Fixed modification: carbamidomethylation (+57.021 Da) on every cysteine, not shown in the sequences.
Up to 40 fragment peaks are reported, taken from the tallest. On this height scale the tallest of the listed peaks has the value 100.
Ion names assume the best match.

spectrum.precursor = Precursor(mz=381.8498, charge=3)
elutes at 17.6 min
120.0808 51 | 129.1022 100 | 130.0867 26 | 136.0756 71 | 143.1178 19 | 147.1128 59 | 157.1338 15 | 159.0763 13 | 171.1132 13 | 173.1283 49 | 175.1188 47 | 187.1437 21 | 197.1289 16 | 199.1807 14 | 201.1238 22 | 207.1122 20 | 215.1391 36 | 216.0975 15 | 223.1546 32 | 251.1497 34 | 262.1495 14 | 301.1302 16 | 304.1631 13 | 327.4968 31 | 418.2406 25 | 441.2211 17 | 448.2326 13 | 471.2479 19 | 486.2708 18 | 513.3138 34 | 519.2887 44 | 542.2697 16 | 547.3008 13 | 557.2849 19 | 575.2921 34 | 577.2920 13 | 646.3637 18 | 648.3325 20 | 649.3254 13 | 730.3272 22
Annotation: 175.1188 y1 +R, 304.1631 y2 +E, 441.2211 y3 +H, 542.2697 y4 +T, 730.3272 y6 +GM, 327.4968 y8³⁺ +HL, 301.1302 b2 +YH, 136.0756 imm Y
Best hit: YHLGMTHER, high, 99%
Monoisotopic mass: 1142.5291 Da | Explained intensity: 22% | Bonds covered: 7 of 8 | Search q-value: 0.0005 | Measured neutral mass: 1142.528 Da

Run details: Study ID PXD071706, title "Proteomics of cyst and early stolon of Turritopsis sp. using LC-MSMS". Sample details: organism: Turritopsis sp; material: cyst; treatment: mechanical injury. Digestion: trypsin. Data were collected with HCD fragmentation on LTQ Orbitrap.